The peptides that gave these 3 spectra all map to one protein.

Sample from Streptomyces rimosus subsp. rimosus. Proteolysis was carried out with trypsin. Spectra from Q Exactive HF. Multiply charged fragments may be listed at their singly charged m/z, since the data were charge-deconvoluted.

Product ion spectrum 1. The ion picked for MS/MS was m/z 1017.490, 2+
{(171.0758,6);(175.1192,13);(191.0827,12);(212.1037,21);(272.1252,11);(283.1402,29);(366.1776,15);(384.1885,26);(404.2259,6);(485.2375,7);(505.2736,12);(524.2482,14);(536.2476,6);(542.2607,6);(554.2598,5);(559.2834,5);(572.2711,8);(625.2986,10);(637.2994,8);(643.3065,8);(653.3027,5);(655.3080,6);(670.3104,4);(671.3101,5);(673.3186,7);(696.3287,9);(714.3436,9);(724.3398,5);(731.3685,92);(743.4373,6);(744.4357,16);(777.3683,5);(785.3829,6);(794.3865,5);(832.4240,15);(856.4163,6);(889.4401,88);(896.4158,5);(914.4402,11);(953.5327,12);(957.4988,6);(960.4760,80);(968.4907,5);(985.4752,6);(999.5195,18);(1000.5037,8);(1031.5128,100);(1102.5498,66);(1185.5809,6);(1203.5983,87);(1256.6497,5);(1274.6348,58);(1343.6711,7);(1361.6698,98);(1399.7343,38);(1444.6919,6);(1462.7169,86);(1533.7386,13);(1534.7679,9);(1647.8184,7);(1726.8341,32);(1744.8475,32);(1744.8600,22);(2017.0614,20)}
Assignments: {"171.0758": "b2-H2O", "175.1192": "y1", "212.1037": "int PN", "272.1252": "b3-H2O", "283.1402": "int PNA", "384.1885": "int TPNA", "404.2259": "y4", "505.2736": "y5", "542.2607": "int PNATSA", "554.2598": "b6-H2O", "572.2711": "b6", "655.3080": "b7-H2O", "673.3186": "b7", "714.3436": "y7-NH3", "731.3685": "y7", "832.4240": "y8", "889.4401": "y9", "914.4402": "y20-H2O++", "960.4760": "y10", "1031.5128": "y11", "1102.5498": "y12", "1185.5809": "y13-H2O", "1203.5983": "y13", "1274.6348": "y14", "1361.6698": "y15", "1444.6919": "y16-H2O", "1462.7169": "y16", "1726.8341": "y19-H2O", "1744.8475": "y19"}
Matches:
#1 STTPNATSATAAAGTPETGTAR (0.99)

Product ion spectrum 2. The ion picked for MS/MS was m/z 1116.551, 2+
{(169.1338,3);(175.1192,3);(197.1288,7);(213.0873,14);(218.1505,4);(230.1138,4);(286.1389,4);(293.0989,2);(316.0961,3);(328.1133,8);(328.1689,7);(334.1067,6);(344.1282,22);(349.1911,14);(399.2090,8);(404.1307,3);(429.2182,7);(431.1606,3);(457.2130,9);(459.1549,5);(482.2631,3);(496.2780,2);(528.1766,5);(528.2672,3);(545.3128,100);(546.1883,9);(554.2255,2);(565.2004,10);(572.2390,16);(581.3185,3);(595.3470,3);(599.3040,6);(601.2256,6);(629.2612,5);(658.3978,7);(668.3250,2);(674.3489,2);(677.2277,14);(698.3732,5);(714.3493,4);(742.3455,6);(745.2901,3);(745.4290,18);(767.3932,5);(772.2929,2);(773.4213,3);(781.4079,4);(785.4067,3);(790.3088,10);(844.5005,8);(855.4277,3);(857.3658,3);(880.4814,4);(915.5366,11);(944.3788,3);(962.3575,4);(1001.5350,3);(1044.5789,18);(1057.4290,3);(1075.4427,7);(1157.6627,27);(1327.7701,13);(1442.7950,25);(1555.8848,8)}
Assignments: {"169.1338": "int PV-CO", "197.1288": "int PV", "213.0873": "int DP", "218.1505": "y2", "286.1389": "int IDG", "316.0961": "b3-H2O", "328.1133": "int DPD", "328.1689": "int PVM", "334.1067": "b3", "344.1282": "int PDM", "349.1911": "y3", "399.2090": "int PVMA", "431.1606": "b4", "457.2130": "int PDMI", "459.1549": "int DPDM", "528.1766": "b5-H2O", "545.3128": "y5", "546.1883": "b5", "572.2390": "int PDMID", "629.2612": "int PDMIDG", "658.3978": "y6", "677.2277": "b6", "745.4290": "y7", "790.3088": "b7", "844.5005": "y8", "915.5366": "y9", "962.3575": "b9", "1044.5789": "y10", "1057.4290": "b10-H2O", "1075.4427": "b10", "1157.6627": "y11", "1327.7701": "y13", "1442.7950": "y14", "1555.8848": "y15"}
Matches:
#1 MSDPDMIDGIIEAVSIPVMAK (0.99)

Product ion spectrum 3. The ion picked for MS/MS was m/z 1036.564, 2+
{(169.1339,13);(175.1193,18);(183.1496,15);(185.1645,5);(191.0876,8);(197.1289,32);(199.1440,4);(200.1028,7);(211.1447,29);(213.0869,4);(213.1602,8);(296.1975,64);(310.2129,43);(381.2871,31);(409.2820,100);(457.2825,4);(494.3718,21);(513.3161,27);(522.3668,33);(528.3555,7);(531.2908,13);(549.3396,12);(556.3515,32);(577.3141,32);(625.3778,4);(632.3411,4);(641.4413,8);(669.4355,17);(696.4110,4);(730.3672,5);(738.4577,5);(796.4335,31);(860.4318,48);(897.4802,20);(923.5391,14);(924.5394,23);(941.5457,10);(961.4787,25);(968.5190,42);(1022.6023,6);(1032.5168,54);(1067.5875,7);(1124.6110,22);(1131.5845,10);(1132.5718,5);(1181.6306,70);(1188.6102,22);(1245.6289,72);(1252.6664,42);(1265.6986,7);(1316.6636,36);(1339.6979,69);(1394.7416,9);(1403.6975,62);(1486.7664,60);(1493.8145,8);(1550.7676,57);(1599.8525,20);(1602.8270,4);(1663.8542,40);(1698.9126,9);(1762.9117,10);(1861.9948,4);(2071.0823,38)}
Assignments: {"169.1339": "int PV-CO", "175.1193": "y1", "183.1496": "a2", "185.1645": "int VL-CO", "197.1289": "int PV", "199.1440": "int VV", "211.1447": "b2", "213.1602": "int VL", "296.1975": "int PVV", "310.2129": "b3", "381.2871": "a4", "409.2820": "b4", "494.3718": "a5", "513.3161": "y5-CH4SO", "522.3668": "b5", "556.3515": "int PVVLF", "577.3141": "y5", "641.4413": "a6", "669.4355": "b6", "738.4577": "b7-H2O", "796.4335": "y8-CH4SO", "860.4318": "y8", "897.4802": "y9-CH4SO", "923.5391": "b10-H2O", "941.5457": "b10", "961.4787": "y9", "968.5190": "y10-CH4SO", "1022.6023": "b11-H2O", "1032.5168": "y10", "1067.5875": "y11-CH4SO", "1124.6110": "y12-CH4SO", "1131.5845": "y11", "1181.6306": "y13-CH4SO", "1188.6102": "y12", "1245.6289": "y13", "1252.6664": "y14-CH4SO", "1316.6636": "y14", "1339.6979": "y15-CH4SO", "1403.6975": "y15", "1486.7664": "y16-CH4SO", "1550.7676": "y16", "1599.8525": "y17-CH4SO", "1663.8542": "y17", "1698.9126": "y18-CH4SO", "1762.9117": "y18", "1861.9948": "y19"}
Matches:
#1 LPVVLFSAGGVATPADAALM(+15.99)R (0.99)

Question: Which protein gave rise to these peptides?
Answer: Pyridoxal 5'-phosphate synthase subunit PdxS (pdxS, A0ABY3ZAM8).

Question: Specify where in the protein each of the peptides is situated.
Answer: STTPNATSATAAAGTPETGTAR (2-23), MSDPDMIDGIIEAVSIPVMAK (76-96), LPVVLFSAGGVATPADAALMR (220-240).

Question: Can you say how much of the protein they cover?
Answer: 64 of the 309 residues, or 21%.